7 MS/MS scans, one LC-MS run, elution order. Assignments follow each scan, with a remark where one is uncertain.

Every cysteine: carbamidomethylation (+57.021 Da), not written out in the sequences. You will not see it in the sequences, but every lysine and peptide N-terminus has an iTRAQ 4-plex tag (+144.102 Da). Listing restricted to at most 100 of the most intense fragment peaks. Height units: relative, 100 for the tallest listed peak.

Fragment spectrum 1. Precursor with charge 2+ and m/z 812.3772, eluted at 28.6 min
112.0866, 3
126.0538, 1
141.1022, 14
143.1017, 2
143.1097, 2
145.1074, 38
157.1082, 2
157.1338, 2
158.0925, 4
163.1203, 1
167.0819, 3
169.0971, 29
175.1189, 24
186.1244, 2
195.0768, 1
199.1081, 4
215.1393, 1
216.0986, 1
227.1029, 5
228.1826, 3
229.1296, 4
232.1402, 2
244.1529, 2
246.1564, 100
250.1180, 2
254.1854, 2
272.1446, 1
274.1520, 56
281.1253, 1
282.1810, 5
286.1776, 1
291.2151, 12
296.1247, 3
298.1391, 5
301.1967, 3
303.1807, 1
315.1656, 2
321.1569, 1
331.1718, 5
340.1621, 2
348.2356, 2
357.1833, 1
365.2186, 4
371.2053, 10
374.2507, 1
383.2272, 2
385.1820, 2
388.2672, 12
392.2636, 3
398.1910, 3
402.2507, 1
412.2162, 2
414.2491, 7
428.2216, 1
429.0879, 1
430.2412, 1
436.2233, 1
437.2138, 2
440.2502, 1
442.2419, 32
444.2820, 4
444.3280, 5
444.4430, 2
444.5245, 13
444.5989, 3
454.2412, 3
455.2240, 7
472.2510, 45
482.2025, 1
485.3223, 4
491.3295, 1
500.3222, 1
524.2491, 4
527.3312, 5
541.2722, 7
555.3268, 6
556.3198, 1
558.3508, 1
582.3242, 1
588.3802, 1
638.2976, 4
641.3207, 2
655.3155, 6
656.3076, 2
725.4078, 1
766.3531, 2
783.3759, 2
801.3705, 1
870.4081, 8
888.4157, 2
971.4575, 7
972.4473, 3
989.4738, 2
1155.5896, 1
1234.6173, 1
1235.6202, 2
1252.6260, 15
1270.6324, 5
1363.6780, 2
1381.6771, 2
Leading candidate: EPAITSQNS[Phospho]PEAR
Confidence: 98%
Other possibilities: none close
Chemical formula: C61[13C]3H107N19[15N]O27P; Theoretical neutral mass: 1622.7423 Da; Explained intensity: 66%; Protein: Transcription elongation factor A protein 1 (TCEA1, P23193); Order not shown by the fragments: T5-S9, P10-E11
Marked peaks: imm. R-17 at 112.09, int PA-28 at 141.10, y1-18 at 157.11, y1-17 at 158.09, int PA at 169.10, y1 at 175.12, int PE-28 at 199.11, int IT at 215.14, int SQ at 216.10, int PE at 227.10, y2-17 at 229.13, y2 at 246.16, b1 at 274.15, int PAI at 282.18, int AIT at 286.18, int PEA at 298.14, b2 at 371.21, int PAIT at 383.23, a3 at 414.25, b3 at 442.24, y4-18 at 454.24, y4-17 at 455.22, y4 at 472.25, a4 at 527.33, y5-98 at 541.27, b4 at 555.33, y6-98 at 655.32, y7-98 at 783.38, y8-98 at 870.41, y9-98 at 971.46, y12-98 at 1252.63

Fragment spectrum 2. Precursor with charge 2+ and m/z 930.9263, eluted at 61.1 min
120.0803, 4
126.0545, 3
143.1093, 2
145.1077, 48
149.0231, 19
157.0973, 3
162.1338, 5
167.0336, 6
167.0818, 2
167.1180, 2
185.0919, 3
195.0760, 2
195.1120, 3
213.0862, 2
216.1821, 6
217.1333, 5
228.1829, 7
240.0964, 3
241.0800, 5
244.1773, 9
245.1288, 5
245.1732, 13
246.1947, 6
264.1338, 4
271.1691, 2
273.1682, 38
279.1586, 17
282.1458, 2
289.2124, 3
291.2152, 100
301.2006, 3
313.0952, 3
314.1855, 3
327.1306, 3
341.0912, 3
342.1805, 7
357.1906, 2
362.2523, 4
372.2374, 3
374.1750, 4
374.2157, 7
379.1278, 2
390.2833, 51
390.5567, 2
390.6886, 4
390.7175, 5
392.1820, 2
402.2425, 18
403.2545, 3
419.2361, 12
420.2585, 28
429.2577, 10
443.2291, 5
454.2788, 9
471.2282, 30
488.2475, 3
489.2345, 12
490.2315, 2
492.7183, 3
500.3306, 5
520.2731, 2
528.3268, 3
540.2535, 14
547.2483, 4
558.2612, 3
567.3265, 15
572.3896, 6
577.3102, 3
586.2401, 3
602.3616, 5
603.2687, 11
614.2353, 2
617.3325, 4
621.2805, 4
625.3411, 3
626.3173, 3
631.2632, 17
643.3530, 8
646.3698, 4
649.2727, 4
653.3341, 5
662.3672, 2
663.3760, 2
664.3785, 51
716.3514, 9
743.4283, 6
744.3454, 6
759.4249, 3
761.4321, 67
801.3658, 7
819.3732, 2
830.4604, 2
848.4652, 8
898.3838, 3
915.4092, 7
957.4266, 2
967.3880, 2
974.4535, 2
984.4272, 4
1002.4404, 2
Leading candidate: QESCLGNS[Phospho]PPFEK
Confidence: 55%
Other possibilities: QES[Phospho]CLGNSPPFEK - 40%
Too few site-determining ions to place the modification firmly.
Protein: Poly(ADP-ribose) glycohydrolase (PARG, Q86W56)
Marked peaks (best match): imm. F at 120.08, tag ion at 145.11, int PP-28 at 167.12, int PP at 195.11, int PF-28 at 217.13, int PF at 245.13, a1 at 245.17, b1 at 273.17, y1 at 291.22, int PPF at 342.18, a2 at 374.22, y2 at 420.26, b3-18 at 471.23, y3 at 567.33, a4 at 621.28, b4-18 at 631.26, y4-18 at 646.37, b4 at 649.27, y4 at 664.38, y5-18 at 743.43, b5-18 at 744.35, y5 at 761.43, b6-18 at 801.37, b6 at 819.37, y6-98 at 830.46, b7-18 at 915.41, b8-98 at 1002.44

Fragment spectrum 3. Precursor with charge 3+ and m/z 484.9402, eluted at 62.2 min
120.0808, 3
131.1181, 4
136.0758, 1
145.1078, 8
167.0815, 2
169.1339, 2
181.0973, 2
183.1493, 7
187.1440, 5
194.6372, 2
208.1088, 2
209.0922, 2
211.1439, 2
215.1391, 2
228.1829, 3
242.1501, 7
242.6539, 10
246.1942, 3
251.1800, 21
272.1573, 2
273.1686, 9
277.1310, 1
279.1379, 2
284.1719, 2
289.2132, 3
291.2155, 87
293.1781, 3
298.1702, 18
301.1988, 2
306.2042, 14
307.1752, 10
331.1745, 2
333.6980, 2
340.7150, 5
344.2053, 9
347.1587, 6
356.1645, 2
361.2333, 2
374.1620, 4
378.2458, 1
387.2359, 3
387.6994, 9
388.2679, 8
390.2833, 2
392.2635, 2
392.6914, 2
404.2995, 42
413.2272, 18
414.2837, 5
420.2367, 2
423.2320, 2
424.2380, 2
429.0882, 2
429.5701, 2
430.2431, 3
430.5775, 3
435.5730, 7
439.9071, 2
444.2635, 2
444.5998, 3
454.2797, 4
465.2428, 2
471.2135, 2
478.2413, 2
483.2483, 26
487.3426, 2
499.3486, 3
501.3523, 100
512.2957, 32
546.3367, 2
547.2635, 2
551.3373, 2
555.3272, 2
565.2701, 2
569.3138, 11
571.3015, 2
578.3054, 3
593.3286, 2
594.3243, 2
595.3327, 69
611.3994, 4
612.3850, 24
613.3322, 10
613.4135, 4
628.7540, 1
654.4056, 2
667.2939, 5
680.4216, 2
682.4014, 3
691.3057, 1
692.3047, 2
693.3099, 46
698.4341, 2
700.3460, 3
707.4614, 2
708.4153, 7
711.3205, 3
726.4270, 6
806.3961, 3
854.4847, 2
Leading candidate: QAS[Phospho]VTLQPLK
Confidence: 99%
Other possibilities: none close
Chemical formula: C56[13C]6H110N15[15N]2O20P; Theoretical neutral mass: 1451.7993 Da; Explained intensity: 55%; Protein: Ribonuclease P protein subunit p38 (RPP38, P78345); Order not shown by the fragments: S3-T5, L6-Q7
Marked peaks: tag ion at 145.11, int PL-28 at 183.15, int TL-28 at 187.14, int PL at 211.14, int TL at 215.14, int LQ at 242.15, y3^2 at 251.18, b1 at 273.17, y1 at 291.22, b2 at 344.21, y2 at 404.30, b3-98 at 413.23, y3 at 501.35, b4-98 at 512.30, y4-18 at 611.40, y4-17 at 612.39, b5-18 at 693.31, b5 at 711.32, b6-98 at 726.43, b6-18 at 806.40, b7-98 at 854.48

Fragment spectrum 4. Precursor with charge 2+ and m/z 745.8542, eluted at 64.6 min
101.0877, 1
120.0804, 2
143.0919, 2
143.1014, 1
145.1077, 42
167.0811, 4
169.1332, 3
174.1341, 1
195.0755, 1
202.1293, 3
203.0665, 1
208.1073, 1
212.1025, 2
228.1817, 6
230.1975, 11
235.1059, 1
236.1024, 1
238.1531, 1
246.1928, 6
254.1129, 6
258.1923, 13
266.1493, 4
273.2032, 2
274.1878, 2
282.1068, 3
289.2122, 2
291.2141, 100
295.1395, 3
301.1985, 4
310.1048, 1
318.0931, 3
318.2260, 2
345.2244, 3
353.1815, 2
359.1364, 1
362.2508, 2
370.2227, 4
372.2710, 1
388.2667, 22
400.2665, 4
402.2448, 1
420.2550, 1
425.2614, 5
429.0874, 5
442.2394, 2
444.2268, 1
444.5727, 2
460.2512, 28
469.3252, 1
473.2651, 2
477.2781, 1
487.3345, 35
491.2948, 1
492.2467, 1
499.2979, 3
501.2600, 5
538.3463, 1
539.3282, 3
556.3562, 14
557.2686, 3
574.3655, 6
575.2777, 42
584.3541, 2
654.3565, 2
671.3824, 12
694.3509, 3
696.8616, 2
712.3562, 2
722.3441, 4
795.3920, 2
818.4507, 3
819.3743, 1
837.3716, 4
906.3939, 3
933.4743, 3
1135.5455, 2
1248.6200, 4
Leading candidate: LSDDFDS[Phospho]PVK
Confidence: 99%
Other possibilities: none close
Chemical formula: C57[13C]6H100N13[15N]2O24P; Theoretical neutral mass: 1489.6945 Da; Explained intensity: 70%; Protein: Remodeling and spacing factor 1 (RSF1, Q96T23); Order not shown by the fragments: P8-V9
Marked peaks: imm. F at 120.08, tag ion at 145.11, int SD at 203.07, a1 at 230.20, b1 at 258.19, y1-18 at 273.20, y1-17 at 274.19, y1 at 291.21, int SDD at 318.09, b2 at 345.22, y2-18 at 372.27, b3-18 at 442.24, b3 at 460.25, y3-18 at 469.33, y3 at 487.33, y4-98 at 556.36, b4-18 at 557.27, b4 at 575.28, y5-98 at 671.38, a5 at 694.35, parent-98^2 at 696.86, b5 at 722.34, y6-98 at 818.45, b6 at 837.37, b7-98 at 906.39, y7-98 at 933.47, y9-98 at 1135.55

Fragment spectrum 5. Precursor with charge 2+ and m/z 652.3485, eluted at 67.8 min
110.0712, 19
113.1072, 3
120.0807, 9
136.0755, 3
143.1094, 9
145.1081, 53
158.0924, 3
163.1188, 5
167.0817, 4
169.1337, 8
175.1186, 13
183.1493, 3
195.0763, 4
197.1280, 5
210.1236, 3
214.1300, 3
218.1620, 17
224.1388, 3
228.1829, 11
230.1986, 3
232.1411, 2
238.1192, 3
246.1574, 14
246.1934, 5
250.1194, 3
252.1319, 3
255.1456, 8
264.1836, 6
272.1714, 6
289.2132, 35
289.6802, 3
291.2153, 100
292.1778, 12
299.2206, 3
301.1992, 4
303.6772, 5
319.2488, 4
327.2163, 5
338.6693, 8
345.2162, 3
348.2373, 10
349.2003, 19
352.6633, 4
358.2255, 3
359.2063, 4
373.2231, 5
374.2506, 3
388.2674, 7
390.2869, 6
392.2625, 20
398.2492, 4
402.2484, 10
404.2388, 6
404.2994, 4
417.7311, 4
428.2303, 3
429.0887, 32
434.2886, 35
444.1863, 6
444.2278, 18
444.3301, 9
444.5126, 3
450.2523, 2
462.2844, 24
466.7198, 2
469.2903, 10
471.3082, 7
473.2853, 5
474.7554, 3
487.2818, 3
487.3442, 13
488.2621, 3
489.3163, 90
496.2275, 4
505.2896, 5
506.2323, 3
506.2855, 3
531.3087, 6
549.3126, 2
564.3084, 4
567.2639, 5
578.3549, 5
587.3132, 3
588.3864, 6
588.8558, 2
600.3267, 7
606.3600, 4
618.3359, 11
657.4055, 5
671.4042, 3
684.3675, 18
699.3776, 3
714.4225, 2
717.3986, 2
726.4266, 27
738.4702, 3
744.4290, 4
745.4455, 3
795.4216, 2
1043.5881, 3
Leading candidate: FGISS[Phospho]VPTK
Confidence: 95%
Other possibilities: FGIS[Phospho]SVPTK - 5%
Too few site-determining ions to place the modification firmly.
Chemical formula: C51[13C]6H95N12[15N]2O18P; Theoretical neutral mass: 1302.6828 Da; Explained intensity: 44%; Protein: SAP domain-containing ribonucleoprotein (SARNP, P82979); Order not shown by the fragments: none
Marked peaks (best match): imm. F at 120.08, tag ion at 145.11, a1 at 264.18, y1 at 291.22, b1 at 292.18, b2 at 349.20, y2-18 at 374.25, y2 at 392.26, a3 at 434.29, b3 at 462.28, y3-18 at 471.31, y3 at 489.32, b4-18 at 531.31, b4 at 549.31, y4 at 588.39, b5-98 at 618.34, y5-98 at 657.41

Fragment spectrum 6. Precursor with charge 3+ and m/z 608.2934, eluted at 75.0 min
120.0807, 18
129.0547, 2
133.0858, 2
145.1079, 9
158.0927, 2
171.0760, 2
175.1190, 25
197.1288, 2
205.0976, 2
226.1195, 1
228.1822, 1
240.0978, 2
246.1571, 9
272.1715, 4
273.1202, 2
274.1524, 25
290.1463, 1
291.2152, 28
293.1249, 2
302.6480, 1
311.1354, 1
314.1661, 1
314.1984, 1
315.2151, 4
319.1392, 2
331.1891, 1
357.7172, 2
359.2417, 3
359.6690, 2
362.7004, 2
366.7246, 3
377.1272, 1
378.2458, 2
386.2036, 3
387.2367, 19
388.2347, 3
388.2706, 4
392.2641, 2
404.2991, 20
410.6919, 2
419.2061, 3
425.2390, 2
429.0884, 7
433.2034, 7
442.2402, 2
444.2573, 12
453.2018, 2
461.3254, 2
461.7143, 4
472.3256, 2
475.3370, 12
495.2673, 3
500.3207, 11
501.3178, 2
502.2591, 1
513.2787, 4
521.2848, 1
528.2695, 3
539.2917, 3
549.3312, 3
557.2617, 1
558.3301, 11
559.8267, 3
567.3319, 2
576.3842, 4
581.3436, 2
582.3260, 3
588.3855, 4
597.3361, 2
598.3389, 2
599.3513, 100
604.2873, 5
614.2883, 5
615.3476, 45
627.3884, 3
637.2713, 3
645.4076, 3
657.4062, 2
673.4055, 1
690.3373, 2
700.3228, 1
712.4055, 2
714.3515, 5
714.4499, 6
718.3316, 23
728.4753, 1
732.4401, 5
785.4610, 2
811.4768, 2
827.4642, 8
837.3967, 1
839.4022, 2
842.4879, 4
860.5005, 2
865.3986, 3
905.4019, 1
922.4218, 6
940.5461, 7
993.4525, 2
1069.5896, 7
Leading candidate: GLECNFGASS[Phospho]TALK
Confidence: 55%
Other possibilities: GLECNFGAS[Phospho]STALK - 40%
Too few site-determining ions to place the modification firmly.
Protein: CCN family member 1 (CCN1, O00622)
Marked peaks (best match): imm. F at 120.08, tag ion at 145.11, y1 at 291.22, b2 at 315.22, int NFG at 319.14, y6-98^2 at 366.72, y2 at 404.30, b3 at 444.26, y3 at 475.34, y4 at 576.38, b4 at 604.29, y5-98 at 645.41, a5 at 690.34, b5-18 at 700.32, b5 at 718.33, y6-98 at 732.44, y8-98 at 860.50, b6 at 865.40, b7-17 at 905.40, b7 at 922.42, b8 at 993.45

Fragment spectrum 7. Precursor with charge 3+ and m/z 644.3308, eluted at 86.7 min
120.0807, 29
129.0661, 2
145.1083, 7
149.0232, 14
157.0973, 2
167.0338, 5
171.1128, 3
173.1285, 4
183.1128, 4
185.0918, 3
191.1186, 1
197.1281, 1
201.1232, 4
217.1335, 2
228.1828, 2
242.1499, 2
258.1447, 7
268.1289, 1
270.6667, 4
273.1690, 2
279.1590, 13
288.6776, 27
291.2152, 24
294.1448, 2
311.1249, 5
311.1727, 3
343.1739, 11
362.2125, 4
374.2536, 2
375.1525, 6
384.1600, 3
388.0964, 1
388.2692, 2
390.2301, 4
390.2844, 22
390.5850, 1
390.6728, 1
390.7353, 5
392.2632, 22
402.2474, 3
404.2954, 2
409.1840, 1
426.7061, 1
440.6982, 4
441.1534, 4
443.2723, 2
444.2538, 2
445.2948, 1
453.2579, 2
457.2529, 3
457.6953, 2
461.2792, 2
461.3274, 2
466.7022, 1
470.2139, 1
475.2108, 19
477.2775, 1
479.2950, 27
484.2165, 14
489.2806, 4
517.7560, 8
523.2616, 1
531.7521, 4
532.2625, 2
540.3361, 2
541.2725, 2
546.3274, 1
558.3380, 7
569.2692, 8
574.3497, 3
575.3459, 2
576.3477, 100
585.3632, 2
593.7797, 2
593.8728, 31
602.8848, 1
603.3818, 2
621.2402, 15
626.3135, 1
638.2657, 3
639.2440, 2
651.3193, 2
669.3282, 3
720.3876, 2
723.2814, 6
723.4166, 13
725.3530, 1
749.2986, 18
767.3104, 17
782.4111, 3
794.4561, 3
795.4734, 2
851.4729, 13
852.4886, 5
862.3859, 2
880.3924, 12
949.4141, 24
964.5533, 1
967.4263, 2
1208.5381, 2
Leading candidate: ES[Phospho]PTQISIGAFPSTK
Confidence: 99%
Other possibilities: none close
Chemical formula: C77[13C]6H136N19[15N]2O29P; Theoretical neutral mass: 1929.9692 Da; Explained intensity: 62%; Protein: Protein TASOR 2 (TASOR2, Q5VWN6); Order not shown by the fragments: E1-S2, P3-Q5
Marked peaks: imm. F at 120.08, int GA at 129.07, tag ion at 145.11, int PS-28 at 157.10, int IG at 171.11, int IS-28 at 173.13, int IS-18 at 183.11, int PS at 185.09, int IS at 201.12, int QI at 242.15, int SIG at 258.14, y4^2 at 288.68, y1 at 291.22, b2-98 at 343.17, y5^2 at 362.21, y2-18 at 374.25, y2 at 392.26, b2 at 441.15, y3 at 479.30, b4-98 at 541.27, y4-18 at 558.34, y4 at 576.35, b4-18 at 621.24, b5-98 at 669.33, y5 at 723.42, b5-18 at 749.30, b5 at 767.31, b6-98 at 782.41, y6 at 794.46, y7 at 851.47, b6-18 at 862.39, b6 at 880.39, b7-18 at 949.41, y8 at 964.55, b7 at 967.43

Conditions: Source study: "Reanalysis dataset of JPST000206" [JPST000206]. In terms of species, the sample is from Homo sapiens. IMAC phosphopeptide enrichment, iTRAQ labelling (metastatic 116/117, parent 114/115), SCX fractionation, reversed-phase LC-MS/MS on LTQ Orbitrap Velos with HCD or CID fragmentation. Sample conditions: strain: HCT116; material: cells; extract: IMAC phosphopeptide enrichment; itraq mix: metastatic clone (116, 117) and non-metastatic parent clone (114, 115). For digestion, trypsin was used. Instrument: LTQ Orbitrap Velos.